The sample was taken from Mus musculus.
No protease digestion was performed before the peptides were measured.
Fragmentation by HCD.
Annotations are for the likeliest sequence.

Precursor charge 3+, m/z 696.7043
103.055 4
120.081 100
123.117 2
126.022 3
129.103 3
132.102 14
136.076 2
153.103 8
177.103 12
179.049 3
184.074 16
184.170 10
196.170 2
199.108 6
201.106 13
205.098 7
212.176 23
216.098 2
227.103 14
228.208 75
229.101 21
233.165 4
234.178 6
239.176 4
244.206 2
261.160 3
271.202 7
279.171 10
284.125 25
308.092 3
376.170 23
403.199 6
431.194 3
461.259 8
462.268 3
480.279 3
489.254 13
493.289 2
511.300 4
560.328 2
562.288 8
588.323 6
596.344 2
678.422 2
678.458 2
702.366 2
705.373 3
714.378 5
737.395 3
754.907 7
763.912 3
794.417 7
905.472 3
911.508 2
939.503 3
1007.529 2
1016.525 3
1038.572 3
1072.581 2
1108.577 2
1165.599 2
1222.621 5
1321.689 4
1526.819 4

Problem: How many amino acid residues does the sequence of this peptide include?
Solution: 19 residues.

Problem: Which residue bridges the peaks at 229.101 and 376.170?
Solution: The residue matching the gap of 147.069 is phenylalanine (F), residue mass 147.068.

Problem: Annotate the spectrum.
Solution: 120.081: imm F | 284.125: internal PEG | 376.170: b3 | 229.101: b2 | 132.102: y1 | 227.103: internal PE | 489.254: b4 | 201.106: a2 | 177.103: internal GF-CO | 279.171: y2 | 562.288: y5 | 461.259: a4 | 754.907: b14-H2O++ | 205.098: internal GF | 588.323: b5 | 199.108: internal PE-CO | 714.378: b13++ | 511.300: internal PRASV | 1526.819: b14 | 431.194: internal PEGF | 763.912: b14++ | 705.373: b13-H2O++ | 1016.525: b9 | 905.472: b17++ | 261.160: y2-H2O | 1072.581: y10 | 702.366: b6 | 216.098: internal NT | 560.328: a5

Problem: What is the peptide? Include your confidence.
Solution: PMFIVNTNVPRASVPEGFL, firm, 99%

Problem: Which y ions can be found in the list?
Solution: y1, y2, y5 and y10.

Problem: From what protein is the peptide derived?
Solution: Macrophage migration inhibitory factor (Mif, P34884), residues 2 to 20.

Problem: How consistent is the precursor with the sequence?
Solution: Calculation gives m/z 696.7031, hence an error of +1.8 ppm.